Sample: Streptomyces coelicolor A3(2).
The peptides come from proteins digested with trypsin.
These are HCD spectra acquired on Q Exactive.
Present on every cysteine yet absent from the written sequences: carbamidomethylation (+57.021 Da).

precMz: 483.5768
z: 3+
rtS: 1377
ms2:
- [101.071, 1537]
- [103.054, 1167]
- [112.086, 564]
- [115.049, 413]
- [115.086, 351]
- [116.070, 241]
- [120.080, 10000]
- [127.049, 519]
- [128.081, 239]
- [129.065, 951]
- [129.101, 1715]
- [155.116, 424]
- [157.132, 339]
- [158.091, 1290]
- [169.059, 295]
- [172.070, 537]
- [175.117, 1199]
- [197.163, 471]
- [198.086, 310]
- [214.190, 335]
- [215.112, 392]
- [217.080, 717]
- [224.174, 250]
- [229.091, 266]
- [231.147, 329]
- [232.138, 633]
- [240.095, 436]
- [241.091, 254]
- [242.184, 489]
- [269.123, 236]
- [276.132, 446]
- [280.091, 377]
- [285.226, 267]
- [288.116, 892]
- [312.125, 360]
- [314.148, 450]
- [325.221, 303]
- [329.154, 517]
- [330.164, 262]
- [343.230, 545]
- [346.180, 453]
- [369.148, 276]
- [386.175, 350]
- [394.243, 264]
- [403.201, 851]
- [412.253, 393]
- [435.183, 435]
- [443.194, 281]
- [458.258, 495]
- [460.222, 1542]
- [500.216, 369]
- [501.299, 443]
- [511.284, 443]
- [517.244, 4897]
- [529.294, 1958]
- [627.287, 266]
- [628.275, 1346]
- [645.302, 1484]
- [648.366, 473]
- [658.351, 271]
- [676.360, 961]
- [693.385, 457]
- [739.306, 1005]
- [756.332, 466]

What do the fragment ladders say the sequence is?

Since the precursor at m/z 483.5768 has charge 3+, its neutral mass is 1447.709 Da.

The y series goes from the C-terminus, and its starting value is water plus a proton (19.018):
y1 175.117: +156.099 = R
y2 232.138: +57.021 = G
y3 346.180: +114.042 = N
y4 403.201: +57.021 = G
y5 460.222: +57.021 = G
y6 517.244: +57.022 = G
y7 645.302: +128.058 = Q
Final y -> MH+: 803.41 = a gap, left open

The b ladder begins at 1.007 (a proton) and is read from the N-terminus:
b2 242.184: +241.177 = tentatively K + L/I, order unknown
b3 343.230: +101.046 = T
b4 458.258: +115.028 = D
b5 529.294: +71.036 = A
b6 676.360: +147.066 = F

Joining the ladders at b 676.360 and y 645.302: 128.06 = Q

These steps get as far as [241.177]TDAFQQGGGNGR, leaving the gaps open.

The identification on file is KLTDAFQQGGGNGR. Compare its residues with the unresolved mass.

KL weighs 241.179, for the gap of 241.177.
Its calculated mass is 1447.717 Da, and the precursor gives 1447.709.

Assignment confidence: 99%
Interpreted peaks: [(120.08, "immonium F"), (517.24, "y6+"), (529.29, "b5+"), (460.22, "y5+"), (101.07, "immonium Q"), (645.30, "y7+"), (628.28, "y7-NH3+"), (158.09, "y1-NH3+"), (175.12, "y1+"), (676.36, "b6+"), (288.12, "int TDA"), (403.20, "y4+"), (217.08, "int TD"), (232.14, "y2+"), (112.09, "immonium R-NH3"), (343.23, "b3+"), (172.07, "int GN"), (329.15, "y3-NH3+"), (458.26, "b4+"), (242.18, "b2+"), (648.37, "a6+"), (756.33, "y8-NH3+"), (346.18, "y3+"), (276.13, "int FQ"), (511.28, "b5-H2O+"), (501.30, "a5+"), (435.18, "int TDAF"), (115.05, "int GG"), (215.11, "y2-NH3+"), (500.22, "y6-NH3+"), (386.18, "y4-NH3+"), (214.19, "a2+"), (325.22, "b3-H2O+"), (443.19, "y5-NH3+"), (658.35, "b6-H2O+"), (229.09, "int GGN"), (330.16, "int LTD"), (224.17, "b2-H2O+")]